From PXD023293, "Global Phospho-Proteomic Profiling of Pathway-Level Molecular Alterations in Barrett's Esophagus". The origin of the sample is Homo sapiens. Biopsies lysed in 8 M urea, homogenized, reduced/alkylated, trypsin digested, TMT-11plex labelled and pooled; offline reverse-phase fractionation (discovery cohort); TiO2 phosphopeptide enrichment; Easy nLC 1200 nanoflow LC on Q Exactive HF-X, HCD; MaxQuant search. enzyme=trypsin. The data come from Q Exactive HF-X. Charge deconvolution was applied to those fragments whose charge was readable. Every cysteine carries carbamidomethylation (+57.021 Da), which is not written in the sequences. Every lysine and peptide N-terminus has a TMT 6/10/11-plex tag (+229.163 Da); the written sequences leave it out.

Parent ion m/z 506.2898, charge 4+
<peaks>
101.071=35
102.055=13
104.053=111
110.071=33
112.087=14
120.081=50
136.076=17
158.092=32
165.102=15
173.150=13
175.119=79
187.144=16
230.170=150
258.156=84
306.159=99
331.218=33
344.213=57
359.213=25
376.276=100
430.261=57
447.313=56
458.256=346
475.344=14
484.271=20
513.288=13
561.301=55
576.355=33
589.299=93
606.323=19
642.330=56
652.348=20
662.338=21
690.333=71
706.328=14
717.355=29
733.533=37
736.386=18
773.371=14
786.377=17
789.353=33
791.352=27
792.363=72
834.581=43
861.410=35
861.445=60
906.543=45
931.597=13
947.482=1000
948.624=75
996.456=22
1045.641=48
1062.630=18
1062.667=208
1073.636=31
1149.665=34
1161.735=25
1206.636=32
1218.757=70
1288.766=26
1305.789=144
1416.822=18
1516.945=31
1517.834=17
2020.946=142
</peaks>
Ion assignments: 101.071 Imm-Q; 104.053 Imm-M; 230.170 intact tag; 344.213 b1; 376.276 y1; 430.261 a2; 458.256 b2; 561.301 a3; 589.299 b3; 717.355 b4; 733.533 y2; 786.377 b5-18; 834.581 y3; 861.410 b6; 931.597 y4-17; 948.624 y4; 1045.641 y5-17; 1062.667 y5; 1161.735 y6; 1218.757 y7; 1288.766 y8-17; 1305.789 y8; 1416.822 y9-17
Likeliest peptide: NNMQSGVNNTKK [0.99]
Formula: C76[13C]12H151N22[15N]3O26S
Calculated mass: 2021.1296 Da
Error: +0.2 ppm
Share of listed intensity explained: 42%
Cleavages seen: 11 of 11
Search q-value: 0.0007
Protein match: NADH dehydrogenase [ubiquinone] iron-sulfur protein 4, mitochondrial (NDUFS4, O43181)
Position in protein: 85-96
Observed mass: 2021.130 Da
Residues the ladder does not order: none